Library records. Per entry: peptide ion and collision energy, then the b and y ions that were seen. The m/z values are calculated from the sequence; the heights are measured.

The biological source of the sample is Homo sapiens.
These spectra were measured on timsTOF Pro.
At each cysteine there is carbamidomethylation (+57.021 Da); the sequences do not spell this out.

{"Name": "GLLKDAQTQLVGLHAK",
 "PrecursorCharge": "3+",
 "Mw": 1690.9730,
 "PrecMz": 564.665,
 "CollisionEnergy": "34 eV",
 "moz": [355.209, 525.314, 527.319, 598.356, 624.383, 669.393, 726.414, 737.467, 865.525, 966.573, 1068.605],
 "y": [68.9, 37.8, 45.3, 54.7, 100.0, 6.1, 14.2, 39.2, 37.8, 47.3, 25.7],
 "ion": ["y3", "y5", "b5", "b6", "y6", "b13++", "b7", "y7", "y8", "y9", "b10"]}

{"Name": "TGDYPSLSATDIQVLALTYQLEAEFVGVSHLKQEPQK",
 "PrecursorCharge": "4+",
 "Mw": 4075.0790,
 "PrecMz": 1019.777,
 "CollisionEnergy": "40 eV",
 "moz": [372.224, 675.380, 821.368, 848.954, 892.405, 913.476, 970.018, 993.452, 1034.047, 1108.479, 1115.579, 1166.103, 1221.563, 1222.645, 1314.705, 1448.690],
 "y": [36.9, 39.5, 39.5, 100.0, 37.6, 77.1, 54.8, 46.5, 75.8, 49.0, 21.0, 63.0, 31.2, 43.9, 42.7, 31.8],
 "ion": ["y3", "y12++", "b8", "y15++", "b9", "y16++", "y17++", "b10", "y18++", "b11", "y19++", "y20++", "b12", "y21++", "y23++", "b14"]}

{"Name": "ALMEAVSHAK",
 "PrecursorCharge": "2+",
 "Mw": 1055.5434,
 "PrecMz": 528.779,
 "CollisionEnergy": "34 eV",
 "moz": [355.209, 442.241, 541.309, 612.346, 741.389, 872.429, 985.514],
 "y": [100.0, 66.4, 57.5, 85.0, 57.5, 69.0, 37.2],
 "ion": ["y3", "y4", "y5", "y6", "y7", "y8", "y9"]}

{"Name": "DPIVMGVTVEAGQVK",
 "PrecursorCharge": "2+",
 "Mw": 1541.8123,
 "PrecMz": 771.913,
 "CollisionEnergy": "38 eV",
 "moz": [326.171, 425.239, 431.261, 502.298, 556.280, 631.341, 730.409, 831.457, 930.525, 987.547, 1041.529, 1118.587],
 "y": [73.2, 100.0, 68.3, 57.7, 46.3, 47.1, 43.9, 68.3, 39.8, 39.8, 25.2, 41.5],
 "ion": ["b3", "b4", "y4", "y5", "b5", "y6", "y7", "y8", "y9", "y10", "b10", "y11"]}

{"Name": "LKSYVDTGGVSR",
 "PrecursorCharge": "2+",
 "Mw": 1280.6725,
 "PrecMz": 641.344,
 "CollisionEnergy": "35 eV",
 "moz": [576.310, 691.337, 790.405, 953.469, 1040.501, 1107.568],
 "y": [73.0, 100.0, 95.5, 57.3, 93.3, 94.4],
 "ion": ["y6", "y7", "y8", "y9", "y10", "b11"]}

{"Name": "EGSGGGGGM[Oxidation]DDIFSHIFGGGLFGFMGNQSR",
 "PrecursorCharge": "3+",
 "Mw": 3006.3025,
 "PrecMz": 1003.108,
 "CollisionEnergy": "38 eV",
 "moz": [262.151, 388.146, 445.168, 522.240, 561.274, 692.314, 767.317, 839.383, 840.852, 869.362, 896.404, 926.384, 979.970, 982.926, 1043.473, 1151.539, 1367.610, 1533.627],
 "y": [50.0, 56.4, 53.2, 100.0, 17.7, 65.3, 56.4, 30.6, 86.3, 46.8, 93.6, 47.6, 65.3, 17.7, 50.0, 56.4, 59.7, 44.4],
 "ion": ["y2", "b5", "b6", "y9++", "y5", "y6", "b16++", "y7", "b17++", "b18++", "y8", "b20++", "y18++", "b21++", "y9", "y21++", "y27++", "b16"]}

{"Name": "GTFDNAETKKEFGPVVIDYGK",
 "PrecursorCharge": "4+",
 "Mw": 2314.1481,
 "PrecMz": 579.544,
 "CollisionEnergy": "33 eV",
 "moz": [367.198, 445.753, 482.225, 595.309, 694.377, 793.445, 947.520, 947.999, 1094.588],
 "y": [100.0, 85.2, 91.1, 67.3, 76.2, 72.3, 36.6, 64.4, 49.5],
 "ion": ["y3", "y8++", "y4", "y5", "y6", "y7", "y9", "y17++", "y10"]}

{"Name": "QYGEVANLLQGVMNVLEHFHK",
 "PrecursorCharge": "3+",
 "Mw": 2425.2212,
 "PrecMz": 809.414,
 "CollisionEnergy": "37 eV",
 "moz": [284.172, 431.240, 478.193, 568.299, 627.327, 655.837, 697.342, 719.867, 762.342, 810.426, 832.951, 875.426, 889.972, 909.494, 925.491, 975.025, 1023.537, 1068.057, 1116.568, 1140.565, 1149.589, 1154.578, 1310.667],
 "y": [46.3, 54.8, 46.3, 53.7, 32.2, 21.5, 16.4, 51.4, 31.6, 20.9, 52.5, 33.3, 53.1, 59.3, 100.0, 17.5, 54.8, 45.8, 14.1, 22.6, 49.7, 27.7, 37.3],
 "ion": ["y2", "y3", "b4", "y4", "y10++", "y11++", "y5", "y12++", "b7", "y6", "y14++", "b8", "y15++", "y7", "y16++", "y17++", "y8", "y19++", "b10", "b20++", "y20++", "y9", "y11"]}

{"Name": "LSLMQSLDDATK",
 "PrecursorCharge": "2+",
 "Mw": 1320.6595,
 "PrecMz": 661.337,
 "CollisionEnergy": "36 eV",
 "moz": [314.207, 549.251, 662.336, 749.368, 877.426, 1008.467, 1121.551, 1175.561],
 "y": [58.9, 28.3, 13.3, 100.0, 68.8, 22.0, 41.6, 27.7],
 "ion": ["b3", "y5", "y6", "y7", "y8", "y9", "y10", "b11"]}

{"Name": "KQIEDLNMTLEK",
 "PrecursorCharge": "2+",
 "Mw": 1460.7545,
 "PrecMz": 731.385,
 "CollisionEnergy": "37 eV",
 "moz": [370.245, 490.287, 499.287, 621.328, 735.371, 841.441, 848.455, 972.482, 1092.524, 1186.614, 1205.608],
 "y": [69.7, 83.8, 90.9, 91.9, 79.8, 67.7, 32.3, 10.1, 72.7, 100.0, 87.9],
 "ion": ["b3", "y4", "b4", "y5", "y6", "b7", "y7", "b8", "y9", "b10", "y10"]}

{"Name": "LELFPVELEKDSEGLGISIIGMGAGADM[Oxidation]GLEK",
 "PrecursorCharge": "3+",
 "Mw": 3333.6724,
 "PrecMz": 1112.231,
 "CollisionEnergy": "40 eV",
 "moz": [356.218, 503.286, 548.244, 836.382, 907.419, 964.440, 979.012, 1035.554, 1092.096, 1152.502, 1265.586],
 "y": [80.2, 44.8, 91.4, 100.0, 75.0, 47.4, 51.7, 81.1, 40.5, 37.1, 7.8],
 "ion": ["b3", "b4", "y11++", "y8", "y9", "y10", "b18++", "b19++", "b20++", "y12", "y13"]}

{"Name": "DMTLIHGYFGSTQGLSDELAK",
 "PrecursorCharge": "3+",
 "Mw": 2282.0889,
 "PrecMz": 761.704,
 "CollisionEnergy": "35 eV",
 "moz": [331.234, 348.122, 388.213, 460.277, 461.206, 480.753, 574.291, 574.793, 575.304, 611.782, 662.336, 754.846, 775.420, 832.441, 911.952, 931.434, 1019.018, 1033.480, 1061.547, 1078.503, 1135.524, 1205.601, 1222.556],
 "y": [66.2, 71.6, 100.0, 65.3, 15.7, 70.8, 52.0, 7.1, 68.5, 55.9, 19.7, 60.6, 83.4, 15.0, 76.4, 56.7, 56.7, 59.0, 36.2, 42.5, 48.8, 50.4, 60.6],
 "ion": ["y3", "b3", "y7++", "y4", "b4", "y9++", "b5", "y11++", "y5", "b11++", "y6", "b14++", "y7", "y8", "y17++", "b8", "y19++", "b19++", "y10", "b9", "b10", "y12", "b11"]}

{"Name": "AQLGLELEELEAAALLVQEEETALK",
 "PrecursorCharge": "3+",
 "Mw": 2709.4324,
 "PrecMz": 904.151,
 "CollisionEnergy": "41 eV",
 "moz": [313.187, 432.282, 523.772, 612.335, 690.367, 725.419, 819.409, 947.468, 1046.536, 1096.589, 1159.620, 1272.705, 1296.668],
 "y": [77.7, 79.5, 89.7, 71.7, 100.0, 20.5, 20.5, 44.4, 55.5, 38.4, 52.1, 38.4, 42.7],
 "ion": ["b3", "y4", "y9++", "b6", "y6", "b7", "y7", "y8", "y9", "b10", "y10", "y11", "b12"]}

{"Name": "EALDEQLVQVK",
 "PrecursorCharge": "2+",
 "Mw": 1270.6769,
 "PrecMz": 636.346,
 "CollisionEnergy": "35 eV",
 "moz": [374.240, 473.308, 586.392, 714.451, 843.493, 958.520, 1071.604, 1142.642],
 "y": [43.2, 100.0, 66.1, 58.5, 52.5, 50.0, 66.9, 18.6],
 "ion": ["y3", "y4", "y5", "y6", "y7", "y8", "y9", "y10"]}